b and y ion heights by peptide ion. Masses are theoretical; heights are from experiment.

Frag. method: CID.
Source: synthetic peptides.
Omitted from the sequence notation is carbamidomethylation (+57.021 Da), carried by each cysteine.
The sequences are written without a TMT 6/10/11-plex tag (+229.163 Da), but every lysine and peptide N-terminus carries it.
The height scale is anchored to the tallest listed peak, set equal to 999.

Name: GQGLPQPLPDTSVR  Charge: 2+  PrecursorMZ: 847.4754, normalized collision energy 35
[1109.595,999] = y10
[585.356,629] = b4
[462.267,470] = y4
[1232.684,410] = b10
[810.467,350] = b6
[884.484,310] = y8
[472.272,300] = b3
[1020.604,290] = b8
[674.347,230] = y6
[415.250,110] = b2
[1279.700,90] = y12
[1222.679,50] = y11
[1519.832,50] = b13
[287.192,30] = b1
[682.409,20] = b5
[787.431,20] = y7
[907.520,20] = b7
[1333.731,20] = b11
[361.219,10] = y3
[640.354,10] = y12^2
[1012.542,10] = y9
[1407.759,10] = y13
[1420.763,10] = b12

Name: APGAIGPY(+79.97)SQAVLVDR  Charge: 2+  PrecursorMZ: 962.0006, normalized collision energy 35
[1284.598,999] = y11
[639.403,579] = b5
[1622.794,509] = y15
[811.901,440] = y15^2
[526.319,330] = b4
[301.207,250] = b1
[1227.577,220] = y10
[1397.682,160] = y12
[696.424,150] = b6
[502.298,140] = y4
[1748.882,140] = b15
[1421.703,120] = b12
[1525.741,110] = y14
[455.282,80] = b3
[672.404,70] = y6
[1468.720,70] = y13
[601.367,60] = y5
[763.374,60] = y14^2
[1633.855,50] = b14
[389.214,40] = y3
[642.803,40] = y11^2
[1322.634,40] = b11
[1534.787,40] = b13
[699.345,30] = y12^2
[800.462,30] = y7
[887.495,30] = y8
[1251.597,30] = b10
[290.146,20] = y2
[398.260,20] = b2
[614.292,20] = y10^2
[1130.524,20] = y9
[1036.507,10] = b8
[1123.539,10] = b9

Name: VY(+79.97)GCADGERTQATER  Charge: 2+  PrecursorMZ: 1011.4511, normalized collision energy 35
[975.384,999] = b6
[1047.518,759] = y9
[924.395,90] = b14^2
[861.454,80] = y7
[1161.448,70] = b8
[847.335,60] = y14^2
[860.357,60] = b5
[705.353,50] = y6
[1162.545,40] = y10
[1847.783,40] = b14
[789.320,30] = b4
[990.496,30] = y8
[329.239,20] = b1
[604.305,20] = y5
[1317.550,20] = b9
[1693.664,20] = y14
[405.209,10] = y3
[476.246,10] = y4
[572.268,10] = b2
[709.802,10] = b10^2
[773.832,10] = b11^2
[809.350,10] = b12^2
[1032.406,10] = b7
[1546.656,10] = b11
[1617.693,10] = b12

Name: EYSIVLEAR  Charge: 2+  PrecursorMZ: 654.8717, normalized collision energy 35
[1063.587,999] = b7
[821.461,889] = b5
[246.156,819] = y2
[722.392,559] = b4
[934.545,480] = b6
[950.531,410] = y8
[609.308,340] = b3
[359.213,260] = b1
[787.467,210] = y7
[522.276,150] = b2
[1134.624,150] = b8
[700.435,100] = y6
[587.351,90] = y5
[488.283,60] = y4
[375.199,20] = y3

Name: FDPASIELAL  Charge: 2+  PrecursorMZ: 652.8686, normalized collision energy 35
[989.514,999] = b7
[860.472,666] = b6
[445.266,333] = y4